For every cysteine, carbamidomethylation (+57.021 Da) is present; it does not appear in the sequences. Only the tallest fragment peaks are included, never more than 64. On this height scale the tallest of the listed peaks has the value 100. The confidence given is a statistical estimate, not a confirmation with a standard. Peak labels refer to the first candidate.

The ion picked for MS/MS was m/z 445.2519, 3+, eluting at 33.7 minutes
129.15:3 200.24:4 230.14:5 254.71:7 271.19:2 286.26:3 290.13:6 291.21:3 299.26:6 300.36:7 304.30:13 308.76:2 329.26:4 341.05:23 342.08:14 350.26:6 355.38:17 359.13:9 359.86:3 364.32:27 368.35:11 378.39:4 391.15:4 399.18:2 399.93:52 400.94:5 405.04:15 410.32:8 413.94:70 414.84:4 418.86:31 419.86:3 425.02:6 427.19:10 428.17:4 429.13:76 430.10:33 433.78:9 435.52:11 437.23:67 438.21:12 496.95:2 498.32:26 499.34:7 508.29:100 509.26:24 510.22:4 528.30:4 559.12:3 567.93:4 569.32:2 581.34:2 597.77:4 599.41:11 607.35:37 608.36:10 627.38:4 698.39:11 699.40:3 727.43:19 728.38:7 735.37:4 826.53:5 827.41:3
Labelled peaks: 508.29 y4 | 413.94 b9 2+ | 437.23 y3 | 607.35 y5 | 418.86 y7 2+ | 364.32 b8 2+ | 498.32 b6 | 509.26 y4 13C | 727.43 b8 | 355.38 b8-H2O 2+ | 304.30 y5 2+ | 438.21 y3 13C | 368.35 y6 2+ | 599.41 b7 | 608.36 y5 13C | 728.38 b8 13C | 499.34 b6 13C | 300.36 b7 2+ | 290.13 y2 | 826.53 b9 | 735.37 y6 | 567.93 y11 2+ | 827.41 b9 13C | 581.34 b7-H2O | 271.19 b3 | 399.18 b5 | 496.95 y9 2+
Shortlist:
* AKAAGVTQVAFDR, near certain, 99%
Mass error: +14.1 ppm | Matched intensity: 59% | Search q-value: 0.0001 | Observed mass: 1332.734 Da | Order taken from the database: A1-K2, D12-R13

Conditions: Conditions of this sample: organism: Azotobacter chroococcum; strain: NCIMB 8003; material: cells. Digestion enzyme: trypsin. Peptides were fragmented with CID and the spectra were recorded on Orbitrap Fusion. Fragment m/z values are accurate only to about 0.5.